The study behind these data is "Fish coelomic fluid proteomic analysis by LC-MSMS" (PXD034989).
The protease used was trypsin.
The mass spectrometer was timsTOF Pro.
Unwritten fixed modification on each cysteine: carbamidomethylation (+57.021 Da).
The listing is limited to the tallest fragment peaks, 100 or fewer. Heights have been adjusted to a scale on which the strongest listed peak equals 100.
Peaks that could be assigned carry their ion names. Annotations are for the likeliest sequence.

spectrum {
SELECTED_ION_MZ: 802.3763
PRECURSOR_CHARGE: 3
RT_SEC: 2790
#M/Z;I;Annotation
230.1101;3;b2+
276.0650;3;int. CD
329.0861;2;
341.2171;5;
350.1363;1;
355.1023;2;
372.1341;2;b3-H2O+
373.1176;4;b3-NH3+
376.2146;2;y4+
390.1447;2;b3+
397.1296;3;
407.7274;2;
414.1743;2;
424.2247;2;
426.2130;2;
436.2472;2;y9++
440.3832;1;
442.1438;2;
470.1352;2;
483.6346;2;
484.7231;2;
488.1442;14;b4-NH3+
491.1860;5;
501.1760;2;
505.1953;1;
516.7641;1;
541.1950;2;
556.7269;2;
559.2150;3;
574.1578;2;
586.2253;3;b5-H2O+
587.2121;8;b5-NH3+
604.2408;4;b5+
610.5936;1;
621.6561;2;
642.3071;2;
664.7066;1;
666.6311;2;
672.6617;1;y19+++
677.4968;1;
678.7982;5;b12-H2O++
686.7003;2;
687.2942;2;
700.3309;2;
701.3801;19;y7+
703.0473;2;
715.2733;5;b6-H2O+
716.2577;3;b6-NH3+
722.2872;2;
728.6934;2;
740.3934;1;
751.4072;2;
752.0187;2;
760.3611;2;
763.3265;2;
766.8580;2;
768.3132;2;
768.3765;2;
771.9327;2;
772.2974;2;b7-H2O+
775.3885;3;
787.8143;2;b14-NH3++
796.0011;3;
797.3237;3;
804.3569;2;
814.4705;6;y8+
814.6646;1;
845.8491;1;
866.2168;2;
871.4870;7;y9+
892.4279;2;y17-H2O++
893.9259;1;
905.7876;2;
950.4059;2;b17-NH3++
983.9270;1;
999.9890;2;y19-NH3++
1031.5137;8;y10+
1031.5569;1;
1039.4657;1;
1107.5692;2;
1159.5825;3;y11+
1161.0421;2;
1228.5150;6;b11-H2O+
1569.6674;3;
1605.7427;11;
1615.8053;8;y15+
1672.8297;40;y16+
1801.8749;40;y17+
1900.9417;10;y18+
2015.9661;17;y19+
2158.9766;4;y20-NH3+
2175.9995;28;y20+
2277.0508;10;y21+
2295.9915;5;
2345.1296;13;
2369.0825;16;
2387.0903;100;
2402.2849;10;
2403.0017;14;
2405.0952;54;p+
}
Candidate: QTCDVEGNDKVQCGLPDITGAK [99%]
Modified residues: only the fixed ones | Molecular formula: C97H161N29O38S2 | Precursor error: +3.0 ppm | Backbone bonds with an ion: 13 of 21 | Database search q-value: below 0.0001 | Order not shown by the fragments: N8-V11, P16-I18, T19-K22